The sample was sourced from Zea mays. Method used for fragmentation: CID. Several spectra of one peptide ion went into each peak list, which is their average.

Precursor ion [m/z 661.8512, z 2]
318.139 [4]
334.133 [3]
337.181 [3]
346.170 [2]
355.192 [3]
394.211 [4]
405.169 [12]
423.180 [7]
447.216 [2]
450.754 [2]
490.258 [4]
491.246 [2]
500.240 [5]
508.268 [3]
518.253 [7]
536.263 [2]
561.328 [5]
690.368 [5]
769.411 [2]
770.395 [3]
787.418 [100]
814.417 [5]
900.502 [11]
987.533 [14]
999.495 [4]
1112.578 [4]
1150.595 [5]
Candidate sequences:
  ATYSLPEATTLR 0.99
Mods: none | Chemical formula: C58H95N15O20 | Explained intensity: 84% | Bonds covered: 6 of 11 | Stretches of unproven order: A1-T2, A8-R12
Annotated peaks:
b3-H2O: 318.14
y7++: 394.21
b4-H2O: 405.17
b4: 423.18
y8++: 450.75
a5: 508.27
b5-H2O: 518.25
b5: 536.26
y5: 561.33
y6: 690.37
y7-H2O: 769.41
y7-NH3: 770.40
y7: 787.42
y8: 900.50
y9: 987.53
y10: 1150.60